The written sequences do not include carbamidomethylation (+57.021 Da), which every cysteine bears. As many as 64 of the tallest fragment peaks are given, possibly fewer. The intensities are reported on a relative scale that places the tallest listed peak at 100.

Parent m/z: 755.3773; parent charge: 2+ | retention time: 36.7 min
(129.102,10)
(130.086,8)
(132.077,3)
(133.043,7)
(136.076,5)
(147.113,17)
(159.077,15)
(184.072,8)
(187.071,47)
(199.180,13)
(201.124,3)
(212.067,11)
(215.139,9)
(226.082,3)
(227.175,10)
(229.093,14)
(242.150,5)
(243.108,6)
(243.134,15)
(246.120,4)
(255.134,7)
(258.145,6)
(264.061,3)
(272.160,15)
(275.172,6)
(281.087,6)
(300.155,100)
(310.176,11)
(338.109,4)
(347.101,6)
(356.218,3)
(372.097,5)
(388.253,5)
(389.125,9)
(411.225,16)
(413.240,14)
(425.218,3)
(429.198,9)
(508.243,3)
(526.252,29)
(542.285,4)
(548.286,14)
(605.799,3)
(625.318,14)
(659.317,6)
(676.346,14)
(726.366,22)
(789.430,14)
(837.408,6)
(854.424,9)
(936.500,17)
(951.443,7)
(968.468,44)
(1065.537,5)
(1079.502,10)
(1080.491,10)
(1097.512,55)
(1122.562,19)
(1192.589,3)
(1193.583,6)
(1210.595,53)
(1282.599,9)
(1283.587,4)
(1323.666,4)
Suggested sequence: DAILENQTVDTYK (prob. 99%)
Mods: none | Elemental formula: C65H104N16O25 | Monoisotopic mass: 1508.7359 Da | Backbone bonds with an ion: 11 of 12 | Species: Psylliodes chrysocephalus | Order taken from the database: D1-A2
Ion assignments: 129.102: y1-H2O, 130.086: y1-NH3, 136.076: immonium Y, 147.113: y1, 159.077: a2, 187.071: b2, 199.180: IL-CO internal, 201.124: TV internal, 215.139: LE-CO internal, 227.175: IL internal, 243.108: NQ internal, 243.134: LE internal, 272.160: a3, 300.155: b3, 310.176: y2, 356.218: ILE internal, 411.225: y3, 413.240: b4, 508.243: y4-H2O, 526.252: y4, 542.285: b5, 605.799: y10(2+), 625.318: y5, 726.366: y6, 854.424: y7, 951.443: y8-NH3, 968.468: y8, 1079.502: y9-H2O, 1080.491: y9-NH3, 1097.512: y9, 1192.589: y10-H2O, 1210.595: y10
Apparently also in the isolation window: NNCGEFLQCLQK (2+), giving 229.093: b2, 275.172: y2, 388.253: y3, 389.125: b3, 548.286: y4, 676.346: y5, 789.430: y6, 936.500: y7, 1065.537: y8, 1122.562: y9, 1282.599: y10

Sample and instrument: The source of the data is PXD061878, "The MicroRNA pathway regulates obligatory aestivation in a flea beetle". This sample is of Psylliodes chrysocephalus origin. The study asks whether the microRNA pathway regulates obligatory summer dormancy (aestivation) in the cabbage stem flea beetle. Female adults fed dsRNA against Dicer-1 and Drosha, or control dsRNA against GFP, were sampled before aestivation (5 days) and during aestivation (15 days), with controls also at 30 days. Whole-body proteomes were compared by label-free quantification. Protease: trypsin. Instrument: Q Exactive; fragmentation: HCD.